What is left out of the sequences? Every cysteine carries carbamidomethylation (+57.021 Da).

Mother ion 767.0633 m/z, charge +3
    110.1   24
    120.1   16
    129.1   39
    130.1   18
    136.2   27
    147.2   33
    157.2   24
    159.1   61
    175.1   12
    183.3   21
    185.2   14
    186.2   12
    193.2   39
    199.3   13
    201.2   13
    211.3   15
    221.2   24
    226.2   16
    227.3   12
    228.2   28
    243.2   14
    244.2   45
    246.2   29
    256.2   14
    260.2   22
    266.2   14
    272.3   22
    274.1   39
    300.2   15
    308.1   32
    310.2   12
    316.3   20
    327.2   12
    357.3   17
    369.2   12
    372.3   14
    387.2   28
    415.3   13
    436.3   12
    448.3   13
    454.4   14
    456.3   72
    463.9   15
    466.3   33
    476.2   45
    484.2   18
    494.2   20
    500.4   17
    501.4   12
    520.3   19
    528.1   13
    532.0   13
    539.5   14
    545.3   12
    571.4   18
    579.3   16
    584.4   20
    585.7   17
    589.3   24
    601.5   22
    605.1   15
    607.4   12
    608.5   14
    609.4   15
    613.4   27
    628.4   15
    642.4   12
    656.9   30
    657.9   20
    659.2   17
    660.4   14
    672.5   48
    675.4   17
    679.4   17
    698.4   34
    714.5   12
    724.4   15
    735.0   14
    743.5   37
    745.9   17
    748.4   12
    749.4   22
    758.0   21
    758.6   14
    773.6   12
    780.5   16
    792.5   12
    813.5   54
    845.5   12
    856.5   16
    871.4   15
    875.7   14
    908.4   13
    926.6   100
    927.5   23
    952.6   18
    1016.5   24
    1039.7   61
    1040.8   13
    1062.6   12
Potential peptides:
* AM[+15.9949]HQSGKPLGFICIAPAM[+15.9949]LPK [firm]
Mass error: -0.3 ppm
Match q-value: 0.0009
Precursor neutral mass: 2298.168 Da
Ion assignments: y1 +K at 147.2 | y2 +P at 244.2 | y3 +L at 357.3 | y6 +PAM[+15.9949] at 672.5 | y7 +A at 743.5 | y8 +I at 856.5 | y9 +C at 1016.5 | y17 2+ at 908.4 | b4 at 484.2 | b12 2+ at 642.4 | y1-H2O at 129.1 | y2-H2O at 226.2 | b4-H2O at 466.3 | imm. H at 110.1 | imm. F at 120.1

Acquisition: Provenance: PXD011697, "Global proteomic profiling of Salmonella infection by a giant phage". Sample origin: Salmonella phage SPN3US. Peptides were generated by digestion with trypsin. Note that the instrument was Orbitrap Fusion Lumos. Fragment tolerance: 0.5 m/z.